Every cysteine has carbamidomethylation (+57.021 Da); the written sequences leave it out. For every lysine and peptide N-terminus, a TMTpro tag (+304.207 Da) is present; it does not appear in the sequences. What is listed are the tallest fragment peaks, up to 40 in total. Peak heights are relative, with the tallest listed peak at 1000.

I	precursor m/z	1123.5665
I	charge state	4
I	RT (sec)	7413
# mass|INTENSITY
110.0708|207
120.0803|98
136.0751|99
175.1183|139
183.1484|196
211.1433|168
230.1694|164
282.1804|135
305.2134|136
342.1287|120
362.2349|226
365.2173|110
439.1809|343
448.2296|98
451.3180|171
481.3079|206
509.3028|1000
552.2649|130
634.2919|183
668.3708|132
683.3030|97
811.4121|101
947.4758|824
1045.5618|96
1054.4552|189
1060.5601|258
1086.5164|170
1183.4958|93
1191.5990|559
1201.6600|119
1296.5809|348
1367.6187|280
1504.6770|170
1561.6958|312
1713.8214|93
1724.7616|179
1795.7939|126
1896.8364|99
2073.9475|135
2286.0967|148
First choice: NMQEPIALHEMDTSN[Deamidated]GVLLPFYDPDTSIIYLCGK (weak, 45%)
Assignments:
  110.0708 imm(H)
  120.0803 imm(F)
  136.0751 imm(Y)
  282.1804 internal PIA
  305.2134 tag ion
  451.3180 y1
  668.3708 y3
  1201.6600 b8
  1713.8214 b12
  2073.9475 b16
  2286.0967 b18

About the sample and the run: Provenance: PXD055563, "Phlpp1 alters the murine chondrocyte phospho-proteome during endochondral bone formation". The sample was prepared from Mus musculus. Proteins were digested with trypsin. Instrument | Orbitrap Fusion Lumos.